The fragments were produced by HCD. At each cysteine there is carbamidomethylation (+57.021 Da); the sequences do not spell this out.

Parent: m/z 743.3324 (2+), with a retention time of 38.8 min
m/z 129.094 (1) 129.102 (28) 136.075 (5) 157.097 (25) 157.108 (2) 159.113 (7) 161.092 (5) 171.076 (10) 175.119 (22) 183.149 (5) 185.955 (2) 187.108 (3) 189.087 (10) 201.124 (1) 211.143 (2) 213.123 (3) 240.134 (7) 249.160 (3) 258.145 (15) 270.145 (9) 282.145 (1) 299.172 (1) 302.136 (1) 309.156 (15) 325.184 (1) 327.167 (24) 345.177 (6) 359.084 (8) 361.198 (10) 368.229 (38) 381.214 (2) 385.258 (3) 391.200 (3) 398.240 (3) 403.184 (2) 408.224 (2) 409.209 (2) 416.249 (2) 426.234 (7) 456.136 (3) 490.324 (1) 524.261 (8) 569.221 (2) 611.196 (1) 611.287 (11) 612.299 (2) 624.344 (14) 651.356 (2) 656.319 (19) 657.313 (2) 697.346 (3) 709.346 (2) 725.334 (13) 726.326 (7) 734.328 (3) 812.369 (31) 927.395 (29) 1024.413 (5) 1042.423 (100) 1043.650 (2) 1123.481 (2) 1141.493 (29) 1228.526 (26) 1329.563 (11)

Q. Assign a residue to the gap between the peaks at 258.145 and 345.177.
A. The peaks are 87.032 apart, matching serine (S) with residue mass 87.032.

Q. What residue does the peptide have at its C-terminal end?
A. Arginine, written R.

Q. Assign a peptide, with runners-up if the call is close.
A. GVTSVDDSNSYWR
Match confidence: 0.99

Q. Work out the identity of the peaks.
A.
- y_1, 175.12
- y_2, 361.20
- y_3, 524.26
- y_5, 725.33
- y_6, 812.37
- y_7, 927.40
- y_8, 1042.42
- y_9, 1141.49
- y_10, 1228.53
- y_11, 1329.56
- b_2, 157.10
- b_3, 258.15
- b_4, 345.18
- y_1-H2O, 157.11
- y_8-H2O, 1024.41
- y_9-H2O, 1123.48
- b_3-H2O, 240.13
- b_4-H2O, 327.17
- b_5-H2O, 426.23
- a_2, 129.10
- parent-H2O++, 734.33
- internal-SV-CO, 159.11
- internal-TS-CO, 161.09
- internal-TS-H2O, 171.08
- internal-SV, 187.11
- internal-TS, 189.09
- internal-VT, 201.12
- internal-SVD, 302.14
- internal-TSVD, 403.18
- Imm-Y, 136.08